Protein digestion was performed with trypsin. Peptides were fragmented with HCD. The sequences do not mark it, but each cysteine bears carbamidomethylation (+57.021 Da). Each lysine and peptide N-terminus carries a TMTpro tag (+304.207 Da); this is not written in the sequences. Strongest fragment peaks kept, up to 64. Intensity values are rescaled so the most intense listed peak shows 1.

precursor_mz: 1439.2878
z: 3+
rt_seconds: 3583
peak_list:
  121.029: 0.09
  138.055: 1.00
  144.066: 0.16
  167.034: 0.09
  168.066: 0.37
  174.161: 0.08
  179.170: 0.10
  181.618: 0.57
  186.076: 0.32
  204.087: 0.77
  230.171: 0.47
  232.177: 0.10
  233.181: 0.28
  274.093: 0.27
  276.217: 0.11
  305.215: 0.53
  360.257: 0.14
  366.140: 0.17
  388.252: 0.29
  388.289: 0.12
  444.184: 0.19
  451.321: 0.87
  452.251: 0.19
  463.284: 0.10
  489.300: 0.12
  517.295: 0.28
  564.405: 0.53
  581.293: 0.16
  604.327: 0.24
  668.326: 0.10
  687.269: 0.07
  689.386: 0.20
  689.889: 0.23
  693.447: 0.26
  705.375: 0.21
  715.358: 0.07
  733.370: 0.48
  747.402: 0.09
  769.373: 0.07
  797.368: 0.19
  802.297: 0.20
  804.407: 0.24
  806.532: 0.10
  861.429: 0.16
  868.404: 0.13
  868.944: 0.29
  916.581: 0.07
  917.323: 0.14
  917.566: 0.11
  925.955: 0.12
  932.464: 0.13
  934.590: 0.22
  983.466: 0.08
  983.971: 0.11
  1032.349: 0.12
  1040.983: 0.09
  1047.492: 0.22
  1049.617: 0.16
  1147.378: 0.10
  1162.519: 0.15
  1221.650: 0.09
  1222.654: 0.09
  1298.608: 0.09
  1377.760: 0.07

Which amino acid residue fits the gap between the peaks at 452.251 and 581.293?
It works out to 129.042, which fits glutamate (E) (residue mass 129.043).

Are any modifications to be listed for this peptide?
Yes (oxidation on M1 and phosphorylation on S10).

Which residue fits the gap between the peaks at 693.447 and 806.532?
Peak-to-peak difference 113.085; matches leucine or isoleucine (L/I), residue mass 113.084.

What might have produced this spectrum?
#1 M[Oxidation]ESEAGADDS[Phospho]AEEGDLLDDDDNEDRGDDQLELK	0.99

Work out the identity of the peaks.
451.321 -> y1, 564.405 -> y2, 693.447 -> y3, 806.532 -> y4, 934.590 -> y5, 1049.617 -> y6, 1377.760 -> y9, 689.386 -> y9++, 925.955 -> y13++, 983.466 -> y14++, 1040.983 -> y15++, 452.251 -> b1, 581.293 -> b2, 668.326 -> b3, 797.368 -> b4, 868.404 -> b5, 916.581 -> y5-H2O, 917.566 -> y5-NH3, 517.295 -> b2-CH4SO, 604.327 -> b3-CH4SO, 733.370 -> b4-CH4SO, 804.407 -> b5-CH4SO, 861.429 -> b6-CH4SO, 932.464 -> b7-CH4SO, 1047.492 -> b8-CH4SO, 1162.519 -> b9-CH4SO, 769.373 -> a4, 444.184 -> int. DRGD, 305.215 -> tag ion, 689.889 -> y9++ M+1, 983.971 -> y14++ M+1

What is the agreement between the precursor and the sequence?
The calculated value is m/z 1439.2823, and the resulting error is +3.8 ppm.

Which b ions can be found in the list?
b1, b2, b3, b4 and b5.

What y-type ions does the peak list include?
y1, y2, y3, y4, y5, y6, y9, y13, y14 and y15.

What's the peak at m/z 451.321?
The ion at m/z 451.321 is y1, corresponding to the last residue (K), charge 1+.